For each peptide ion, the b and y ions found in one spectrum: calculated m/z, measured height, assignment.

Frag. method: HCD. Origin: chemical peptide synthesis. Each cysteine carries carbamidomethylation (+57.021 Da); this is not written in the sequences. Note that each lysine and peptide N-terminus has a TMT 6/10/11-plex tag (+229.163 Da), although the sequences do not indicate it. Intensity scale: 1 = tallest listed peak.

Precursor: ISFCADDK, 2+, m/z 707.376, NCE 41
343.254   0.64 (b1)
376.276   1.00 (y1)
430.286   0.52 (b2)
491.303   0.47 (y2)
577.355   0.15 (b3)
606.330   0.13 (y3)
677.367   0.12 (y4)
737.385   0.15 (b4)
808.422   0.04 (b5)
837.397   0.10 (y5)
923.449   0.13 (b6)
984.466   0.06 (y6)
1038.476   0.11 (b7)
1071.498   0.13 (y7)

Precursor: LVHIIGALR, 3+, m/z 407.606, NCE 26
175.119   0.07 (y1)
265.176   0.01 (y5(2+))
288.203   0.01 (y2)
290.194   0.86 (b3(2+))
321.719   0.02 (y6(2+))
343.254   0.07 (b1)
346.736   0.23 (b4(2+))
359.240   0.03 (y3)
390.248   0.04 (y7(2+))
403.279   0.03 (b5(2+))
416.262   0.68 (y4)
431.789   0.03 (b6(2+))
442.323   0.51 (b2)
467.308   0.03 (b7(2+))
529.346   1.00 (y5)
579.382   0.82 (b3)
642.430   0.24 (y6)
692.466   0.05 (b4)

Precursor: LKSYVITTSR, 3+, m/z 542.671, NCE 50
175.119   0.97 (y1)
262.151   0.21 (y2)
343.254   0.35 (b1)
350.760   0.20 (b2(2+))
363.199   0.12 (y3)
394.276   0.61 (b3(2+))
464.246   0.22 (y4)
475.807   1.00 (b4(2+))
525.342   0.31 (b5(2+))
577.330   0.19 (y5)
581.884   0.03 (b6(2+))
642.380   0.03 (y9(2+))
676.399   0.12 (y6)
700.512   0.06 (b2)
787.544   0.08 (b3)
839.462   0.08 (y7)
926.494   0.12 (y8)
950.608   0.07 (b4)
1049.676   0.03 (b5)

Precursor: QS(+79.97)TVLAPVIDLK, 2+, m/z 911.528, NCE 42
358.229   0.47 (b1)
376.276   0.54 (y1)
489.360   1.00 (y2)
525.227   0.03 (b2)
604.387   0.28 (y3)
626.275   0.02 (b3)
717.471   0.19 (y4)
725.343   0.08 (b4)
816.539   0.03 (y5)
838.427   0.09 (b5)
909.464   0.06 (b6)
913.592   0.50 (y6)
984.629   0.15 (y7)
1097.713   0.08 (y8)
1196.782   0.02 (y9)

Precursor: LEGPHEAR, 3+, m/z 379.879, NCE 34
175.119   0.20 (y1)
246.156   0.44 (y2)
256.632   0.22 (y4(2+))
305.159   0.13 (y5(2+))
333.670   0.13 (y6(2+))
343.254   0.28 (b1)
375.199   0.59 (y3)
382.219   0.09 (b5(2+))
398.191   0.02 (y7(2+))
446.740   0.04 (b6(2+))
472.297   0.39 (b2)
482.258   0.02 (b7(2+))
512.258   0.46 (y4)
529.318   1.00 (b3)
609.310   0.05 (y5)
626.371   0.05 (b4)
666.332   0.07 (y6)
795.374   0.06 (y7)

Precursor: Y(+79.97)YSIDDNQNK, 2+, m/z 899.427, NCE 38
376.276   0.77 (y1)
473.200   1.00 (b1)
490.319   0.49 (y2)
618.377   0.21 (y3)
636.263   0.30 (b2)
723.295   0.24 (b3)
732.420   0.60 (y4)
836.379   0.13 (b4)
847.447   0.34 (y5)
951.406   0.41 (b5)
962.474   0.23 (y6)
1066.433   0.35 (b6)
1075.558   0.07 (y7)
1162.590   0.12 (y8)
1180.476   0.09 (b7)
1308.535   0.06 (b8)
1325.653   0.11 (y9)
1422.578   0.05 (b9)